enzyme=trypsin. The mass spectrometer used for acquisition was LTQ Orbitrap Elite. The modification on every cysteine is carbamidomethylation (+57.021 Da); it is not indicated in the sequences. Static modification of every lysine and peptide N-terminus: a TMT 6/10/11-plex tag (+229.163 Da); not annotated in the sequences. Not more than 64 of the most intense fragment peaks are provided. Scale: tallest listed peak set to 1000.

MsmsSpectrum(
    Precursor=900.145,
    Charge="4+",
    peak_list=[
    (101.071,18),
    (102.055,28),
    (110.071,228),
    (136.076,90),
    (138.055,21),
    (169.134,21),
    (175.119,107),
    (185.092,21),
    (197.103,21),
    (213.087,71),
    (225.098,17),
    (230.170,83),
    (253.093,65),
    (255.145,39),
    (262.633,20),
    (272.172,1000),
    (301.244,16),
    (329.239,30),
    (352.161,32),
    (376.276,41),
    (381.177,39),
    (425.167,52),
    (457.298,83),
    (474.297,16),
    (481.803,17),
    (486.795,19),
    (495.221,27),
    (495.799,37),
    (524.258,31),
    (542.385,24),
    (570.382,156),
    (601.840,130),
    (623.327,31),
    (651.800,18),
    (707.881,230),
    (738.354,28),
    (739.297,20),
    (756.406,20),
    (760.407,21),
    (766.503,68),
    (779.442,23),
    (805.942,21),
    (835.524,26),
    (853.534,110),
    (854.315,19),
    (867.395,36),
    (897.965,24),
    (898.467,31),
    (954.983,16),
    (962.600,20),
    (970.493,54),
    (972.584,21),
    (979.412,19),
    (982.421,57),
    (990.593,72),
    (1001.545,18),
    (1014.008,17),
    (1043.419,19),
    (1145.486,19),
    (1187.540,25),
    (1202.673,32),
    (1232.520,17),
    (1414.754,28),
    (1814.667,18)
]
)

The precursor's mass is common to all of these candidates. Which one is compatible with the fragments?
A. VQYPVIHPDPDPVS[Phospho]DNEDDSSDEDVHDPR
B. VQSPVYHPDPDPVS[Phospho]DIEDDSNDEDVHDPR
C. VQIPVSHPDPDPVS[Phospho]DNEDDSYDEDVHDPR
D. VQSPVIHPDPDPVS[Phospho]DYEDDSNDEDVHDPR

C, that is, VQIPVSHPDPDPVS[Phospho]DNEDDSYDEDVHDPR.

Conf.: high, 99%
Fragment assignments: 101.07 imm(Q), 102.06 imm(E), 110.07 imm(H), 136.08 imm(Y), 175.12 y1, 185.09 internal PD-CO, 197.10 internal SH-CO, 213.09 internal PD, 225.10 internal SH, 230.17 tag ion, 253.09 internal HD, 255.15 y2-NH3, 262.63 y4++, 272.17 y2, 301.24 a1, 329.24 b1, 352.16 internal DVH, 425.17 internal PDPD, 457.30 b2, 486.80 b7-H2O++, 495.80 b7++, 524.26 y4, 542.39 a3, 570.38 b3, 601.84 b9++, 623.33 y5, 707.88 b11++, 738.35 y6, 756.41 b12++, 766.50 b5, 805.94 b13++, 835.52 b6-H2O, 853.53 b6, 867.40 y7, 897.97 b15-H3PO4++, 898.47 b15-H3PO4++ isotope, 954.98 b16-H3PO4++, 962.60 a7, 972.58 b7-H2O, 982.42 y8, 990.59 b7, 1043.42 y18-H3PO4++, 1145.49 y9, 1202.67 b9, 1232.52 y10, 1414.75 b11